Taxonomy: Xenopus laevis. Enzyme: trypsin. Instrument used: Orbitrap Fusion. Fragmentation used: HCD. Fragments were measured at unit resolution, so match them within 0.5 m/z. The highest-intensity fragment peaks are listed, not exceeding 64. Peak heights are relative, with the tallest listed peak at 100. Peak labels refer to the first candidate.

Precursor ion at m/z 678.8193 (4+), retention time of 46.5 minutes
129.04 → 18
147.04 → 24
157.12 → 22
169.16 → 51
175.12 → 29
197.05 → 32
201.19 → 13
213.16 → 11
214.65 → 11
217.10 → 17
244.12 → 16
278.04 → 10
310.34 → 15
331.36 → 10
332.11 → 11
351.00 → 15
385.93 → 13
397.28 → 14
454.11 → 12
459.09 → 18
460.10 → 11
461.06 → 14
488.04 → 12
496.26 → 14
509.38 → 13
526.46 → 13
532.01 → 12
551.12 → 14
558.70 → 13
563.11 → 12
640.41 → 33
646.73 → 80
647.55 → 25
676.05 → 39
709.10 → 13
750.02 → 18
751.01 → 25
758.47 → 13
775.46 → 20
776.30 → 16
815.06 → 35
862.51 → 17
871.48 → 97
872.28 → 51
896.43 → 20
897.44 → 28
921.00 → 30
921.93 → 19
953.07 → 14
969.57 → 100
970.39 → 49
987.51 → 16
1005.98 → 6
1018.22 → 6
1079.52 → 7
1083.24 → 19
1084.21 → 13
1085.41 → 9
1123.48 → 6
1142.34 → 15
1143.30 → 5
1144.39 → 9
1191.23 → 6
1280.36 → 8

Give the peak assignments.
m/z 147.04: y1
m/z 397.28: y3
m/z 640.41: y5
m/z 1142.34: y10
m/z 815.06: y14++
m/z 871.48: y15++
m/z 921.00: y16++
m/z 969.57: y17++
m/z 646.73: y17+++
m/z 1083.24: y20++
m/z 1191.23: y22++
m/z 332.11: b3
m/z 676.05: b7
m/z 775.46: b8
m/z 129.04: y1-H2O
m/z 157.12: a2
m/z 1143.30: y10 isotope

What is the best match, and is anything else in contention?
AIM(ox)SEAGVPVIEGYHGDDQSDQHLK (prob. 0.99)